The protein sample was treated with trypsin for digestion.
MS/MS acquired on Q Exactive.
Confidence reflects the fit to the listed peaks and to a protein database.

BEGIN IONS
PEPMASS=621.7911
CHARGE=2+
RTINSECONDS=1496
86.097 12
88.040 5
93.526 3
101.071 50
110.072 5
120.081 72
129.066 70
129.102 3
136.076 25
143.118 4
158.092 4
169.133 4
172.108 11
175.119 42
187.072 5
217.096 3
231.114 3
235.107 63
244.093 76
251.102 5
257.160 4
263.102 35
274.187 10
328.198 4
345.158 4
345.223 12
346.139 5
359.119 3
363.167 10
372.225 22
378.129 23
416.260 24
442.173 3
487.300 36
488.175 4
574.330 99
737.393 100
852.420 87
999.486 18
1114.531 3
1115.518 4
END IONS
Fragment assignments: 737.393: y7+, 574.330: y6+, 852.420: y8+, 244.093: b3+, 120.081: imm(F), 129.066: b2+, 235.107: int DF-CO, 101.071: a2+, 175.119: y1+, 487.300: y5+, 263.102: int DF, 136.076: imm(Y), 416.260: y4+, 378.129: int DFD, 999.486: y9+, 345.223: y3+, 274.187: y2+, 251.102: int YS, 88.040: imm(D), 187.072: int AD, 257.160: y2-NH3+, 488.175: b5-H2O+, 328.198: y3-NH3+, 158.092: y1-NH3+
Assignment: GADFDYSAAAVR
How sure: almost certain, 99%
PTMs: none; Chemical formula: C54H79N15O19; Theoretical neutral mass: 1241.5677 Da; Precursor error: -0.0 ppm; Share of listed intensity explained: 90%